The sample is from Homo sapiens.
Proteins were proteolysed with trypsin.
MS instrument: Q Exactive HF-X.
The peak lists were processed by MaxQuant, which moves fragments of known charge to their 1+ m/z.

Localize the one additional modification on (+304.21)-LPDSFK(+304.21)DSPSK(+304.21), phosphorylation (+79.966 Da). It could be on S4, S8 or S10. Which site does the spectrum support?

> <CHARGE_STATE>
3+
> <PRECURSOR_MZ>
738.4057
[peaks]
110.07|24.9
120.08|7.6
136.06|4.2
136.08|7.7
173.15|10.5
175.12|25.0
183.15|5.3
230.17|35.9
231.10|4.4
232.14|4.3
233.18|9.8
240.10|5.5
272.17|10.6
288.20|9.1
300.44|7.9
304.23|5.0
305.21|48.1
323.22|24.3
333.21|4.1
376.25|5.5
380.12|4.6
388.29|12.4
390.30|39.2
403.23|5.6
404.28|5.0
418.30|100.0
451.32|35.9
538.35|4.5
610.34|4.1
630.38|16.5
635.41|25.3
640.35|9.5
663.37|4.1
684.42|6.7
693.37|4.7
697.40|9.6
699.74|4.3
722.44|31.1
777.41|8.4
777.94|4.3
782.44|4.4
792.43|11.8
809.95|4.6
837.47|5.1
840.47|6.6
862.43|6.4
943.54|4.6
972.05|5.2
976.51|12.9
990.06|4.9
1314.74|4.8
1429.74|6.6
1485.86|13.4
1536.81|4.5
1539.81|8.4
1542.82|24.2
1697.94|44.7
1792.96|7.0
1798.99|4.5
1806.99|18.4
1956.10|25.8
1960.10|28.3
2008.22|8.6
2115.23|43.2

site: S4 | peptide: (+304.21)-LPDS(+79.97)FK(+304.21)DSPSK(+304.21). S4, not S8, is consistent with y4 at 722.44 and y5 at 837.47. Ion evidence (y3 at 635.41, y4 at 722.44 and y5 at 837.47) fits S4, not S10.

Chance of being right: 0.99
Explained peaks: 451.32 = y1, 538.35 = y2, 635.41 = y3, 722.44 = y4, 837.47 = y5, 418.30 = b1, 630.38 = b3, 1485.86 = y8-H3PO4, 1697.94 = y10-H3PO4, 697.40 = b7-H3PO4++, 390.30 = a1, 782.44 = internal FK(+304.21)DS, 120.08 = F immonium, 305.21 = cleaved tag